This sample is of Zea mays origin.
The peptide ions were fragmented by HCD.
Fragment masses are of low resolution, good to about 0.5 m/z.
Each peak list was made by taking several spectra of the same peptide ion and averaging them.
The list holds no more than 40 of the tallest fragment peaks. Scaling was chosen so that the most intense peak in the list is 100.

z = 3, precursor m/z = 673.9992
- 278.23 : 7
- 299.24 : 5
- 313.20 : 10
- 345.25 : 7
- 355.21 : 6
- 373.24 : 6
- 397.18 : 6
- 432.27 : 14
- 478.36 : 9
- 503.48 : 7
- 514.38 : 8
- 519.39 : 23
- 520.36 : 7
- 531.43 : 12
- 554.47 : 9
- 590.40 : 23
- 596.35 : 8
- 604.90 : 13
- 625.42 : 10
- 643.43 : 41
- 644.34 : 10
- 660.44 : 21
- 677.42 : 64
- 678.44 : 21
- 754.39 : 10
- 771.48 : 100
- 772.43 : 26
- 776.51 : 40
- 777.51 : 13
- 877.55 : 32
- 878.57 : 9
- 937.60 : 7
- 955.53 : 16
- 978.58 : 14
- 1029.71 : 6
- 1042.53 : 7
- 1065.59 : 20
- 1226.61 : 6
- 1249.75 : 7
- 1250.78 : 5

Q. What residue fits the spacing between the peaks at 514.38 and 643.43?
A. The gap amounts to 129.05; the matching residue is glutamate (E) at residue mass 129.04.

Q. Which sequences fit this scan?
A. KGPSSGEQPSSTTVSAASDVK [confident]

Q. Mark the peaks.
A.
771.48: b8
677.42: y7
643.43: b7
776.51: y8
877.55: y9
772.43: b8 M+1
590.40: y6
519.39: y5
678.44: y7 M+1
660.44: y7-NH3
1065.59: y11
955.53: b10
978.58: y10
777.51: y8 M+1
625.42: y13²⁺ or b7-H2O
644.34: b7 M+1
478.36: b10²⁺
878.57: y9 M+1
514.38: b6
1249.75: y13
1042.53: b11
520.36: y5 M+1
1226.61: b13-H2O
1250.78: y13 M+1

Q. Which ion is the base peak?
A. The ion b8 gives the peak at m/z 771.48; it corresponds to the first 8 residues (KGPSSGEQ), charge 1+.

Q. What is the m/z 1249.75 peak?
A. m/z 1249.75 is y13: the last 13 residues (PSSTTVSAASDVK), charge 1+.

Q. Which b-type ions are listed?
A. b6, b7, b8, b10 and b11.